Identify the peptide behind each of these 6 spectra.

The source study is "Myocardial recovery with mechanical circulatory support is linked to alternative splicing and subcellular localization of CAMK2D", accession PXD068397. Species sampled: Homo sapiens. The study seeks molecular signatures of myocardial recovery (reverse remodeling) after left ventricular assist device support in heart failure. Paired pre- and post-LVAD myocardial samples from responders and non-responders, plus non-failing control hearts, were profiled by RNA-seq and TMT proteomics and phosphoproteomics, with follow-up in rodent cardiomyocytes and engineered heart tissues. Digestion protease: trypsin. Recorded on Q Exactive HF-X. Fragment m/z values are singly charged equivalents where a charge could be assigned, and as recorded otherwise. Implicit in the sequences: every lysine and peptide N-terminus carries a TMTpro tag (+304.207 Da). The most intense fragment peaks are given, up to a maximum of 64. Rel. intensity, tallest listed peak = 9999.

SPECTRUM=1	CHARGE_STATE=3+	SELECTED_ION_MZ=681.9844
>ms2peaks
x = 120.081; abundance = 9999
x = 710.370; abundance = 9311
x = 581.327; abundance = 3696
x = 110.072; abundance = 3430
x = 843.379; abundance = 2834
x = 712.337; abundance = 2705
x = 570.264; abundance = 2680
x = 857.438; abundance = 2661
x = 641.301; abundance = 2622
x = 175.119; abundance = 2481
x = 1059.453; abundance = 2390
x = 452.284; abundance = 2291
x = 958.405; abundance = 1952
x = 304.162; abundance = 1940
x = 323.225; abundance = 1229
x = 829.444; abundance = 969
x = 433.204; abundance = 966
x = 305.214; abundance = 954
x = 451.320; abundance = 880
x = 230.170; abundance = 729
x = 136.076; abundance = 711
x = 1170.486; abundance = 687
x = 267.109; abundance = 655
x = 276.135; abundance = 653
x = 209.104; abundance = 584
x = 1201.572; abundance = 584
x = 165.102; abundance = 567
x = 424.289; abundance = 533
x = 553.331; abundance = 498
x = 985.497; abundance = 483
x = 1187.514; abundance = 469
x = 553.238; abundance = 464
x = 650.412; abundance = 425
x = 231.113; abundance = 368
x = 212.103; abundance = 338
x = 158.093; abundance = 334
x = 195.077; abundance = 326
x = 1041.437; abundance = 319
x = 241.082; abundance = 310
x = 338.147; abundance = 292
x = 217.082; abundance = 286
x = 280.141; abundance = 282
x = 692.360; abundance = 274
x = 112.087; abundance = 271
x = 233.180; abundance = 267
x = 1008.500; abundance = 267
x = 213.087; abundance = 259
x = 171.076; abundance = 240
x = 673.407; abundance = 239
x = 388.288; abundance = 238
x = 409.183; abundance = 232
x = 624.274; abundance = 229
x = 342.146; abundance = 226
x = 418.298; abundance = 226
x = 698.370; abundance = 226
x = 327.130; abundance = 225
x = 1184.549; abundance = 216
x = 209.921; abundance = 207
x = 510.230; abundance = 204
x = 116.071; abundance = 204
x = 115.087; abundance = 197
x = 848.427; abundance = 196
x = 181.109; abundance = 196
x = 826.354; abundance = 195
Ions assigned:
mz,ion
175.12,y1 +R
304.16,y2 +E
433.20,y3 +E
570.26,y4 +H
641.30,y5 +A
712.34,y6 +A
843.38,y7 +M
958.41,y8 +D
1059.45,y9 +T
1187.51,y10 +Q
452.28,b1 +F
581.33,b2 +E
710.37,b3 +E
857.44,b4 +F
985.50,b5 +Q
1201.57,b7 +TD
158.09,y1-NH3
553.24,y4-NH3
624.27,y5-NH3
826.35,y7-NH3
1041.44,y9-H2O
1170.49,y10-NH3
692.36,b3-H2O
1184.55,b7-NH3
424.29,a1
553.33,a2
829.44,a4
181.11,internal AH-CO
209.10,internal AH
217.08,internal TD
267.11,internal HE
276.14,internal FQ
280.14,internal AAH
338.15,internal AHE
409.18,internal AAHE
110.07,imm(H)
112.09,imm(R-NH3)
120.08,imm(F)
305.21,tag ion
Match: FEEFQTDMAAHEER
Match confidence: 99%
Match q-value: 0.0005; Species: Homo sapiens; Neutral mass: 2042.931 Da

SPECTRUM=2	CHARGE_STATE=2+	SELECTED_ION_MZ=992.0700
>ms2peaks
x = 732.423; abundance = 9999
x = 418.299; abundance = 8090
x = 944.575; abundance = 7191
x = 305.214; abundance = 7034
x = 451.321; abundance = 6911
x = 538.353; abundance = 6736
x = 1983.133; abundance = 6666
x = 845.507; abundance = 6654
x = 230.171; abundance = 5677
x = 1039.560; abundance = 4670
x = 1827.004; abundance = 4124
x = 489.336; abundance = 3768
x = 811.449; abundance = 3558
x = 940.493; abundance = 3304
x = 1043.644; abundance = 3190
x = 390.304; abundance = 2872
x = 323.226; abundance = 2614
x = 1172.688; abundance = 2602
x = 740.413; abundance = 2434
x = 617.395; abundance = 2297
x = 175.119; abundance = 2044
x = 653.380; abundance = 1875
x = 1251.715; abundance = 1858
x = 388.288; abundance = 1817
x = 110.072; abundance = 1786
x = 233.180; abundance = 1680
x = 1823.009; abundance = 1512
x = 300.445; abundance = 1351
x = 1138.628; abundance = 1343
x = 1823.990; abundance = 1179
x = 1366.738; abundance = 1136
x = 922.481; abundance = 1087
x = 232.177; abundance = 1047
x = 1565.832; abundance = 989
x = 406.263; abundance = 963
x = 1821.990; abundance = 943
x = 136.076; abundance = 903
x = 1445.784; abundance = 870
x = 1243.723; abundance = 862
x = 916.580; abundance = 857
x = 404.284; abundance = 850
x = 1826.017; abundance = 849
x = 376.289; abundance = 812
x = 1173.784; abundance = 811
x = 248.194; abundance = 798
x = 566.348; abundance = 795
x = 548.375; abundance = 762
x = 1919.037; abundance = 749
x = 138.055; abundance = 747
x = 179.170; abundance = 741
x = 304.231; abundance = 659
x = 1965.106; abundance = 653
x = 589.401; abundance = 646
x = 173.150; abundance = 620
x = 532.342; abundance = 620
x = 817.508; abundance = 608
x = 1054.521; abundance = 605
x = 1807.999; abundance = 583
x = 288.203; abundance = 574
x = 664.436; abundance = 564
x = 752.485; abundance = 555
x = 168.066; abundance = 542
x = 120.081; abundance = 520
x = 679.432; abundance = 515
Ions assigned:
mz,ion
451.32,y1 +K
538.35,y2 +S
653.38,y3 +D
740.41,y4 +S
811.45,y5 +A
940.49,y6 +E
1039.56,y7 +V
1138.63,y8 +V
1251.72,y9 +L
1366.74,y10 +D
1565.83,y12 +AQ
418.30,b1 +L
489.34,b2 +A
617.40,b3 +Q
732.42,b4 +D
845.51,b5 +L
944.58,b6 +V
1043.64,b7 +V
1172.69,b8 +E
1243.72,b9 +A
1445.78,b11 +SD
922.48,y6-H2O
390.30,a1
589.40,a3
817.51,a5
916.58,a6
1983.13,precursor
305.21,tag ion
Match: LAQDLVVEASDSK
Match confidence: 99%
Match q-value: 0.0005; Species: Homo sapiens; Neutral mass: 1982.125 Da

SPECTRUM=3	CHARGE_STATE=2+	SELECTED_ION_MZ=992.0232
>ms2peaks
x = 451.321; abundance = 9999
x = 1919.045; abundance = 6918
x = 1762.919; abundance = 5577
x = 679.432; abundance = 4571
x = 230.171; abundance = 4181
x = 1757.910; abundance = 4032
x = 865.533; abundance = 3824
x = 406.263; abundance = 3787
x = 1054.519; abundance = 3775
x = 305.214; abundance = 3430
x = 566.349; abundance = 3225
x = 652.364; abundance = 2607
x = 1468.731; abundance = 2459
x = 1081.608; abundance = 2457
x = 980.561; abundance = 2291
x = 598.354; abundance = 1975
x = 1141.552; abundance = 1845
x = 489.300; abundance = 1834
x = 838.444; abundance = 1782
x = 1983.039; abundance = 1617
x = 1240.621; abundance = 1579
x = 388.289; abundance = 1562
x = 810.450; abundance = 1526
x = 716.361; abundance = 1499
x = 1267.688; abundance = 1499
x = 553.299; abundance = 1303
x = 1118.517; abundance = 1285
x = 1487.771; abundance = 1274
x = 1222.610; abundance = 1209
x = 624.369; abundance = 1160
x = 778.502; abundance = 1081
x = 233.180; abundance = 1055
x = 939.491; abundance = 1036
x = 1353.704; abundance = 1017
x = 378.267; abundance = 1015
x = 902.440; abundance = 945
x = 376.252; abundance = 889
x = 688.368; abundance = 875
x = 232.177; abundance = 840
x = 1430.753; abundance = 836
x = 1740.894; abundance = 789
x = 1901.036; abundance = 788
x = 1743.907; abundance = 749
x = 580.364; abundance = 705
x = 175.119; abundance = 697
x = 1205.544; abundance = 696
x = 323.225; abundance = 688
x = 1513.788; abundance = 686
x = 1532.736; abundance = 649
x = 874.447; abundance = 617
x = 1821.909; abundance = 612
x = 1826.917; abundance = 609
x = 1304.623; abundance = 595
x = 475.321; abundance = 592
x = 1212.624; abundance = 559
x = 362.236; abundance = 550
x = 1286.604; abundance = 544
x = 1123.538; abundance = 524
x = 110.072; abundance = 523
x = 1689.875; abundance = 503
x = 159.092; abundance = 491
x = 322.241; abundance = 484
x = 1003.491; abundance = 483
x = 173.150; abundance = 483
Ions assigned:
mz,ion
451.32,y1 +K
566.35,y2 +D
679.43,y3 +L
778.50,y4 +V
865.53,y5 +S
980.56,y6 +D
1081.61,y7 +T
1267.69,y8 +W
1430.75,y9 +Y
406.26,b1 +T
553.30,b2 +M[+15.9949]
716.36,b3 +Y
902.44,b4 +W
1003.49,b5 +T
1118.52,b6 +D
1205.54,b7 +S
1304.62,b8 +V
1532.74,b10 +LD
1513.79,y10-CH4SO
489.30,b2-CH4SO
652.36,b3-CH4SO
838.44,b4-CH4SO
939.49,b5-CH4SO
1054.52,b6-CH4SO
1141.55,b7-CH4SO
1240.62,b8-CH4SO
1286.60,b8-H2O
1353.70,b9-CH4SO
1468.73,b10-CH4SO
378.27,a1
688.37,a3
874.45,a4
1983.04,precursor
159.09,imm(W)
305.21,tag ion
Match: TM[+15.9949]YWTDSVLDK
Match confidence: 99%
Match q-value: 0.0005; Species: Homo sapiens; Neutral mass: 1982.032 Da

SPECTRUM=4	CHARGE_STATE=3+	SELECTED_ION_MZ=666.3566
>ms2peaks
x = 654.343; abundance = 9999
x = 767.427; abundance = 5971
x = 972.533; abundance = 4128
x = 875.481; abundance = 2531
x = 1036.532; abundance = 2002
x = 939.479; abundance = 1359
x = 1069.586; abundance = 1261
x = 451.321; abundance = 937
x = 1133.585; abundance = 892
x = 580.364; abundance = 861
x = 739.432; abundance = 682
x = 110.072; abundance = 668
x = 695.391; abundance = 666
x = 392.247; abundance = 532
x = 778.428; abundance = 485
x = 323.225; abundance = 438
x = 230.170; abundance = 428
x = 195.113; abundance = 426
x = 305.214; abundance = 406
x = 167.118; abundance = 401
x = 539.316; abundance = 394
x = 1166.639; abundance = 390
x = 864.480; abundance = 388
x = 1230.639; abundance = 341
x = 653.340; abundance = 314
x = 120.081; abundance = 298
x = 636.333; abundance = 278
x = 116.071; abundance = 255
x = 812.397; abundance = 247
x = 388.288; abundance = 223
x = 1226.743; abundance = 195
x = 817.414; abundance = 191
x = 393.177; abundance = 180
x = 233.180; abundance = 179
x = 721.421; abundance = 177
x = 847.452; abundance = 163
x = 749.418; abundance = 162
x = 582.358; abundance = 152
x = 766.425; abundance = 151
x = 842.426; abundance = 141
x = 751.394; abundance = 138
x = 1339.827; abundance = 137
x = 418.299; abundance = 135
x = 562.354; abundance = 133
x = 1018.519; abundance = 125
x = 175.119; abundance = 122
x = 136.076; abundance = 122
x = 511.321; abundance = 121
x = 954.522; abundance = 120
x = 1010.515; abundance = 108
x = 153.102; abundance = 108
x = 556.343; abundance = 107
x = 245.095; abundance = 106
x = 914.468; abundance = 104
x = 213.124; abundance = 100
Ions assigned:
mz,ion
451.32,y1 +K
580.36,y2 +E
695.39,y3 +D
842.43,y4 +M[+15.9949]
939.48,y5 +P
1036.53,y6 +P
1133.59,y7 +P
1230.64,y8 +P
392.25,b1 +S
539.32,b2 +F
654.34,b3 +D
767.43,b4 +I
864.48,b5 +P
562.35,y2-H2O
778.43,y4-CH4SO
875.48,y5-CH4SO
972.53,y6-CH4SO
1018.52,y6-H2O
1069.59,y7-CH4SO
1166.64,y8-CH4SO
636.33,b3-H2O
749.42,b4-H2O
511.32,a2
739.43,a4
167.12,internal PP-CO
195.11,internal PP
245.10,internal PM[+15.9949]
120.08,imm(F)
305.21,tag ion
Match: SFDIPPPPM[+15.9949]DEK
Match confidence: 99%
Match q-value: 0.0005; Species: Homo sapiens; Neutral mass: 1996.048 Da

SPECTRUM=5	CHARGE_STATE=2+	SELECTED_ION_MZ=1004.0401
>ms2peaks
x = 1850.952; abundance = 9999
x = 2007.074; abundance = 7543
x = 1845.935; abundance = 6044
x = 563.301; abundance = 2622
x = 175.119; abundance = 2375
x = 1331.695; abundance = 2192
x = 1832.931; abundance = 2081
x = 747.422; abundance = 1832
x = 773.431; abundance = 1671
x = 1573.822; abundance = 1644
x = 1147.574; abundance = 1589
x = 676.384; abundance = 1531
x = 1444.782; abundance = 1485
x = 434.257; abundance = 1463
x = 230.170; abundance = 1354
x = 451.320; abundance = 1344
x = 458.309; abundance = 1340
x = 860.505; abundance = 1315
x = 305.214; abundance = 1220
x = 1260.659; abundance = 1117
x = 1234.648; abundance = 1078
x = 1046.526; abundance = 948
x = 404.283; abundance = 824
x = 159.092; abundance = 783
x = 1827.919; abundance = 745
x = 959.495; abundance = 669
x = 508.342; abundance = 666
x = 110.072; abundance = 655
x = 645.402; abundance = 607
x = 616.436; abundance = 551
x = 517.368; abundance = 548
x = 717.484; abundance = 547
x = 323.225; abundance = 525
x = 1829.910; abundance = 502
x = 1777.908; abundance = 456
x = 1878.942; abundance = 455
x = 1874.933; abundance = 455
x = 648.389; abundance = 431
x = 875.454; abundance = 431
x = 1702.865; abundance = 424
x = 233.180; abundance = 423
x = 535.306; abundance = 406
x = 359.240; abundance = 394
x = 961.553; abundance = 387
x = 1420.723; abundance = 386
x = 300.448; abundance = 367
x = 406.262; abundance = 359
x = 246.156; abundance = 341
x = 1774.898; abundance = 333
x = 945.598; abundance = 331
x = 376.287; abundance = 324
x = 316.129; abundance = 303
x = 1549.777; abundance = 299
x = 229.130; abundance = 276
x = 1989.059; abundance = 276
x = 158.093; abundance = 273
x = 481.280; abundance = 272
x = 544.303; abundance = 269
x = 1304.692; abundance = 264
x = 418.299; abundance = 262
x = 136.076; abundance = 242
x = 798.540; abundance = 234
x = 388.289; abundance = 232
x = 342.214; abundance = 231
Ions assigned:
mz,ion
175.12,y1 +R
246.16,y2 +A
359.24,y3 +L
458.31,y4 +V
773.43,y6 +WE
959.50,y8 +GE
1046.53,y9 +S
1147.57,y10 +T
1260.66,y11 +L
1331.70,y12 +A
1444.78,y13 +I
1573.82,y14 +E
434.26,b1 +E
563.30,b2 +E
676.38,b3 +I
747.42,b4 +A
860.51,b5 +L
961.55,b6 +T
1234.65,b9 +SGE
1420.72,b10 +W
1549.78,b11 +E
158.09,y1-NH3
229.13,y2-NH3
342.21,y3-NH3
406.26,a1
535.31,a2
648.39,a3
2007.07,precursor
316.13,internal EW
159.09,imm(W)
305.21,tag ion
Match: EEIALTSGEWEVLAR
Match confidence: 99%
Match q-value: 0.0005; Species: Homo sapiens; Neutral mass: 2006.066 Da

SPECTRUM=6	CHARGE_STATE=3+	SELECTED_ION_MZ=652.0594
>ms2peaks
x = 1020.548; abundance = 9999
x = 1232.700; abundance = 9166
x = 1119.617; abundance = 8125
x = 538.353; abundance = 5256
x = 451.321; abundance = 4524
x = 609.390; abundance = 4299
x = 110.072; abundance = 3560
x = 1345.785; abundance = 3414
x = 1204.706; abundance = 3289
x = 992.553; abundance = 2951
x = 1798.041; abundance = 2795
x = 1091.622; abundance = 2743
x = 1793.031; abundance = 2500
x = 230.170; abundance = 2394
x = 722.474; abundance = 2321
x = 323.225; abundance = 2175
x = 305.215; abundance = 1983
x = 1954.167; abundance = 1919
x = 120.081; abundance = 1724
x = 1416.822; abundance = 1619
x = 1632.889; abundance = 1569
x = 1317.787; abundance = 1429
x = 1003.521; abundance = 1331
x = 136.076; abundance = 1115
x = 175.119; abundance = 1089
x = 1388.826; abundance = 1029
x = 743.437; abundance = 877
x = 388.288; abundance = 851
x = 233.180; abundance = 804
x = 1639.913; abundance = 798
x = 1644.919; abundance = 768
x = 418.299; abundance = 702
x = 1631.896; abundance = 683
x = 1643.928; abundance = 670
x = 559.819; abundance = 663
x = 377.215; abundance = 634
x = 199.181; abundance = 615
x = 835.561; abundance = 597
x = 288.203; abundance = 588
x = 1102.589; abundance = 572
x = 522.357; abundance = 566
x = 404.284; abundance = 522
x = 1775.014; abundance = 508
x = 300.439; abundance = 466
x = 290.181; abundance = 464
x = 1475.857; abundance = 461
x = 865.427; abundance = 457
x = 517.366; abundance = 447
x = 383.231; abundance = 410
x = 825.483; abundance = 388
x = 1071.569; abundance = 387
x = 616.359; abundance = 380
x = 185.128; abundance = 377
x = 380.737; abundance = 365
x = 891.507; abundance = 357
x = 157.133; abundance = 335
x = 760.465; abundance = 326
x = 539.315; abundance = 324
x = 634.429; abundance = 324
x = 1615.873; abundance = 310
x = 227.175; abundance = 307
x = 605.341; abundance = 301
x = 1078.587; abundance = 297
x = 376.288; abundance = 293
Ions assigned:
mz,ion
451.32,y1 +K
538.35,y2 +S
609.39,y3 +A
722.47,y4 +L
835.56,y5 +L
404.28,b1 +V
760.47,b4 +RAE
380.74,b4^2+
891.51,b5 +M
1020.55,b6 +E
1119.62,b7 +V
1232.70,b8 +L
1345.79,b9 +L
1416.82,b10 +A
743.44,b4-NH3
1003.52,b6-NH3
1102.59,b7-NH3
376.29,a1
992.55,a6
1091.62,a7
1204.71,a8
1317.79,a9
1388.83,a10
1954.17,precursor
157.13,internal LA-CO
185.13,internal LA
199.18,internal LL-CO
227.18,internal LL
305.22,tag ion
Match: VRAEMEVLLASK
Match confidence: 99%
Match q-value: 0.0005; Species: Homo sapiens; Neutral mass: 1953.156 Da